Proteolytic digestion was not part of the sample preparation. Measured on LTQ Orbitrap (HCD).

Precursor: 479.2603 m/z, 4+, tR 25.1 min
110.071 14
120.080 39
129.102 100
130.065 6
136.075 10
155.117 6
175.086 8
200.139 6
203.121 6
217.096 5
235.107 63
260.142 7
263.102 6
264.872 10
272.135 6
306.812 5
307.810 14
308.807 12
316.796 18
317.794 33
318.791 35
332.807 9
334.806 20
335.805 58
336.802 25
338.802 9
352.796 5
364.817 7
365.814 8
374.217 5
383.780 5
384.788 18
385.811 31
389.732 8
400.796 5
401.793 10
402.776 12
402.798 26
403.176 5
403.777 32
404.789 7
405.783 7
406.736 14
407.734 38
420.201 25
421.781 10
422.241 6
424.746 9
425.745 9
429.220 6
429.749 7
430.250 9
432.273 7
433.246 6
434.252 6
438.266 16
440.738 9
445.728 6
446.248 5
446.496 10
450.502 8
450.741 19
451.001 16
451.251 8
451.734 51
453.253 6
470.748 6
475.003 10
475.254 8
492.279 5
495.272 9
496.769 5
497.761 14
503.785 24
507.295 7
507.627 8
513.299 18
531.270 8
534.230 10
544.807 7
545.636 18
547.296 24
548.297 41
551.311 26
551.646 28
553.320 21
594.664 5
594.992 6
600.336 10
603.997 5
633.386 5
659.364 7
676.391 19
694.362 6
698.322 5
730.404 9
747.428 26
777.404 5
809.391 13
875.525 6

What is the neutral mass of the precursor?
1913.012 Da; that is (m/z − 1.00728) times 4.

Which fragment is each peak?
- 420.201: y3 +MRN
- 548.297: y4 +K
- 676.391: y5 +K
- 747.428: y6 +A
- 374.217: y6 2+
- 875.525: y7 +K
- 438.266: y7 2+
- 503.785: y8 2+ +M
- 553.320: y9 2+ +V
- 551.311: y13 3+
- 600.336: y14 3+ +F
- 450.502: y14 4+
- 263.102: b2 +DF
- 534.230: b4 +DR
- 809.391: b6 +FK
- 594.664: b14 3+
- 272.135: y2-NH3
- 403.176: y3-NH3
- 531.270: y4-NH3
- 659.364: y5-NH3
- 730.404: y6-NH3
- 429.749: y7-NH3 2+
- 495.272: y8-NH3 2+
- 544.807: y9-NH3 2+
- 445.728: b7-H2O 2+
- 235.107: a2
- 475.003: prec-NH3 4+
- 430.250: internal VMKA
- 432.273: internal RFK
- 547.296: internal DRFK
- 120.080: imm. F
- 475.254: prec-NH3 4+ iso1
- 551.646: y13 3+ iso1

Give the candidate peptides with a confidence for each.
DFDRFKVMKAKKMRN
Match confidence: confident, 99%